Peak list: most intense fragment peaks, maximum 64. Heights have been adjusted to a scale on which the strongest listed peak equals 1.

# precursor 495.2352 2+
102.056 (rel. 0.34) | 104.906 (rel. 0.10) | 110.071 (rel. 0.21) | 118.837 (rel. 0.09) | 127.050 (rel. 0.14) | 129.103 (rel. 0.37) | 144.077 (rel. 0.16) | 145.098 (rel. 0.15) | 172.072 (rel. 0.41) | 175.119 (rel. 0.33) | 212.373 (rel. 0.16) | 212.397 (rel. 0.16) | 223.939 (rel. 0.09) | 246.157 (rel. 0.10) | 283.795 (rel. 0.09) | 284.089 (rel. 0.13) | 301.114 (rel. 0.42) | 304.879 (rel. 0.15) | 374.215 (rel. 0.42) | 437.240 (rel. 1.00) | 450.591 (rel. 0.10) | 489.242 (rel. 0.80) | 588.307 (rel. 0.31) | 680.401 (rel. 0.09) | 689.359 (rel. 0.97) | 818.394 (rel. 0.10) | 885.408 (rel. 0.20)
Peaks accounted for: immonium E = 102.056, a2 = 144.077, b2 = 172.072, y1 = 175.119, y2 = 246.157, b3-NH3 = 284.089, b3 = 301.114, y3 = 374.215, y4 = 489.242, y5 = 588.307, y6 = 689.359, y7 = 818.394
Best match: NGETVDQAR
Reliability: 99%
Mods: none
Precursor error: -1.6 ppm
Bond coverage: 7 of 8
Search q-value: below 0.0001
From protein: Polyisoprenyl-teichoic acid--peptidoglycan teichoic acid transferase TagT (tagT, Q7WY78)
Position in protein: 87-95
Protein's organism: Bacillus subtilis
Observed mass: 988.456 Da
Residues whose order the peaks leave open: N1-G2

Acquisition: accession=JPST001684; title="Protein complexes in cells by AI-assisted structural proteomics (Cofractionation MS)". organism=Bacillus subtilis subsp. subtilis str. 168. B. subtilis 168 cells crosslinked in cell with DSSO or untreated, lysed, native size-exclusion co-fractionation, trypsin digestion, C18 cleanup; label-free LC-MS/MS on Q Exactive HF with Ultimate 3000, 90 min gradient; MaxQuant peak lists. Sample conditions: strain: 168. The peptides result from digestion with trypsin.